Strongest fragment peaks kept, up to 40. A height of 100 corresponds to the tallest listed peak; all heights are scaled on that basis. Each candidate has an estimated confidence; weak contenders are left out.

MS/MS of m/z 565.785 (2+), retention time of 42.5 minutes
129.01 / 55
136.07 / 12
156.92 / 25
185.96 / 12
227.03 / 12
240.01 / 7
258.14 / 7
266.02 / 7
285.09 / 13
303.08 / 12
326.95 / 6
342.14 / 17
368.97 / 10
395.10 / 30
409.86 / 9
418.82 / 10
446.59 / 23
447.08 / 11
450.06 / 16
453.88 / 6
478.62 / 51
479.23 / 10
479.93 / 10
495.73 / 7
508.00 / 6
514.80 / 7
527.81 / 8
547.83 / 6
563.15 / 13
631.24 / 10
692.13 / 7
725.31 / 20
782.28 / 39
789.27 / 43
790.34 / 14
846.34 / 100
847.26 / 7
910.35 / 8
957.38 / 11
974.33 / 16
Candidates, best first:
  GVQGPELM(ox)QR	99%
Modified residues: oxidation on M8 | Theoretical neutral mass: 1129.5550 Da | Matched intensity: 62% | Bond coverage: 7 of 9 | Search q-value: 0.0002 | Order not shown by the fragments: G1-V2, Q9-R10
Assignments: 303.08 [y2] | 450.06 [y3] | 563.15 [y4] | 692.13 [y5] | 789.27 [y6] | 395.10 [y6^2+] | 846.34 [y7] | 974.33 [y8] | 156.92 [b2] | 285.09 [b3] | 342.14 [b4] | 957.38 [y8-17] | 478.62 [y8-18^2+] | 129.01 [a2] | 790.34 [y6 M+1] | 847.26 [y7 M+1]

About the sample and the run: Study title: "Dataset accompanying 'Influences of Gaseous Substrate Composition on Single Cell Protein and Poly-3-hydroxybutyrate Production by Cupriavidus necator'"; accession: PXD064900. The material is from Cupriavidus necator H16. Sample details: strain: H16 (ATCC 17699); material: cell pellet; medium: defined minimal medium DSM 55 modified. Digestion of the proteins employed trypsin. Acquisition was done on Orbitrap Fusion Lumos. Fragment masses are of low resolution, good to about 0.5 m/z.